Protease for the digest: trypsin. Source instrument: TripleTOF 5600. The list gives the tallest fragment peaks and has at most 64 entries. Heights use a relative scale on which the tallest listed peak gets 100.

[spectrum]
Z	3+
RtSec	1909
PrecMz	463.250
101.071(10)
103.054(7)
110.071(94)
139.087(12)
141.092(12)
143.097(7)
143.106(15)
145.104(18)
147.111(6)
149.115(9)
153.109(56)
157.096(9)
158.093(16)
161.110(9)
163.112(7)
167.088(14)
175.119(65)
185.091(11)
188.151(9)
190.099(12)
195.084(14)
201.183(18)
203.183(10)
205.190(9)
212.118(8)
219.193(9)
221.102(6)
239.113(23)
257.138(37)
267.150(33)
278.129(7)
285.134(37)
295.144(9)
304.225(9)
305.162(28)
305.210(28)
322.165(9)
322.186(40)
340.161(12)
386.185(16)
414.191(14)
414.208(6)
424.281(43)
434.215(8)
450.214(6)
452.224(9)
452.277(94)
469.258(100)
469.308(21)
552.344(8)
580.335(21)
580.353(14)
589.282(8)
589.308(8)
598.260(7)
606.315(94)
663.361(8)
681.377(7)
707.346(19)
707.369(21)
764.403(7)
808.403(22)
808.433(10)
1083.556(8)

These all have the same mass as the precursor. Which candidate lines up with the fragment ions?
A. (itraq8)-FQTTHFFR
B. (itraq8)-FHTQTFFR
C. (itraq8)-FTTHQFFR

A, peptide (itraq8)-FQTTHFFR.

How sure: 99%
Identified fragments: 101.071 is imm(Q), 110.071 is imm(H), 158.093 is y1-NH3, 175.119 is y1, 221.102 is int(TH-H2O), 239.113 is int(TH), 257.138 is int(HF-CO), 285.134 is int(HF), 295.144 is y4-NH3++, 305.162 is y2-NH3, 305.210 is cleaved tag, 322.186 is y2, 340.161 is int(TTH), 424.281 is a1, 452.224 is y3-NH3, 452.277 is b1, 469.258 is y3, 552.344 is a2, 580.335 is b2, 589.282 is y4-NH3, 606.315 is y4, 681.377 is b3, 707.369 is y5, 808.403 is y6